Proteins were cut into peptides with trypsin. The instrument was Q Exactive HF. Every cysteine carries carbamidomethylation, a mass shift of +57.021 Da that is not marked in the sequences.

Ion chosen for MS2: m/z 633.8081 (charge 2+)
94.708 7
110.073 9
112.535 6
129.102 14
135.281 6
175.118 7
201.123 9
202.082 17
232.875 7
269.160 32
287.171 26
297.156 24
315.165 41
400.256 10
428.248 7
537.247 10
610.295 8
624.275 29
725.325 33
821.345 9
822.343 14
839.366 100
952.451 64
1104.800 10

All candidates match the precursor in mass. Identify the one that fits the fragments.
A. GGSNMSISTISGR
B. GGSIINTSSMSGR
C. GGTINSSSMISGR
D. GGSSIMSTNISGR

Chosen: B (GGSIINTSSMSGR).

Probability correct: 99%
Peak labels: y1 (175.118) | SI internal (201.123) | b3 (202.082) | a4 (287.171) | b4-H2O (297.156) | b4 (315.165) | a5 (400.256) | b5 (428.248) | y5 (537.247) | y6 (624.275) | y7 (725.325) | y8-H2O (821.345) | y8-NH3 (822.343) | y8 (839.366) | y9 (952.451)